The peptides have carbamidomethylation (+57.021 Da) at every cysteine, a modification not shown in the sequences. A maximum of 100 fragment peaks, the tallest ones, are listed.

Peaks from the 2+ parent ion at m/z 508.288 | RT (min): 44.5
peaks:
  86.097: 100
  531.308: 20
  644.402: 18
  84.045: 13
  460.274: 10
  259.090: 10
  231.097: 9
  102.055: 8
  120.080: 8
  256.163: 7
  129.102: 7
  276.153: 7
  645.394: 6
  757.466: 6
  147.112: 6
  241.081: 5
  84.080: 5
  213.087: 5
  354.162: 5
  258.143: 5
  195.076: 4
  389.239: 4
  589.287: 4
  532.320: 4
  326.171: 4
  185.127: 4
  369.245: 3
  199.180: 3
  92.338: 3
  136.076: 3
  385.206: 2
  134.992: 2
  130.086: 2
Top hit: EEILAALEK [very strong]
Molecular formula: C45H78N10O16; Calculated mass: 1014.5597 Da; Cleavages seen: 7 of 8; Source protein: Prosaposin (Psap, Q61207); Taxon: Mus musculus
Marked peaks: {"84.045": "imm E-18", "84.080": "imm K-17", "86.097": "imm L/I", "102.055": "a1", "129.102": "y1-18", "130.086": "y1-17", "147.112": "y1", "185.127": "internal LA", "231.097": "a2", "241.081": "b2-18", "256.163": "internal LAA", "258.143": "y2-18", "259.090": "b2", "276.153": "y2", "354.162": "b3-18", "369.245": "internal ILAA", "385.206": "internal AALE", "389.239": "y3", "460.274": "y4", "531.308": "y5", "644.402": "y6", "757.466": "y7"}

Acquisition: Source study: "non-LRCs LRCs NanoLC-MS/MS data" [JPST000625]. The material is from Mus musculus. Sample details: material: neural progenitor cells (CD133+CD24–), lateral ganglionic eminence; genotype: Tet-on H2B-GFP transgenic; treatment: doxycycline pulse at E9.5; time: embryonic day 17.5. Proteins were subjected to digestion with trypsin. Instrument used: Q Exactive.